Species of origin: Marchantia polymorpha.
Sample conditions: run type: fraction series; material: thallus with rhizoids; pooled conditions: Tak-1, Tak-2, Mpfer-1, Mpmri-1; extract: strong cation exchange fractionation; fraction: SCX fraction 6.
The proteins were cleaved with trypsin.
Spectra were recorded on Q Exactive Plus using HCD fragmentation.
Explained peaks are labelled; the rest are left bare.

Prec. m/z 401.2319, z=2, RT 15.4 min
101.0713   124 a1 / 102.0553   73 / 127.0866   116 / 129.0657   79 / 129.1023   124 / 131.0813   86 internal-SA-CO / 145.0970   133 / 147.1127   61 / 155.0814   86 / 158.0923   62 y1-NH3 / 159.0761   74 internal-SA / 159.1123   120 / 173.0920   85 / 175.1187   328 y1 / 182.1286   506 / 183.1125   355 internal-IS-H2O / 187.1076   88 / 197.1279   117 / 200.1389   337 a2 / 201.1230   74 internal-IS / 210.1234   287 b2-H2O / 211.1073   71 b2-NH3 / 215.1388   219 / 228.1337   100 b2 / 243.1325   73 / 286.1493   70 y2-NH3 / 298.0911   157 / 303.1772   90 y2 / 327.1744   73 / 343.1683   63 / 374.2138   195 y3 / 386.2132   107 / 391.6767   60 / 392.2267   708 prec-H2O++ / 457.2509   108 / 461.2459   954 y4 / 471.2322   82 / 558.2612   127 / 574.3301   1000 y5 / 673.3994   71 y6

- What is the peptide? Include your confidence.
    QVISAQR (prob. 99%)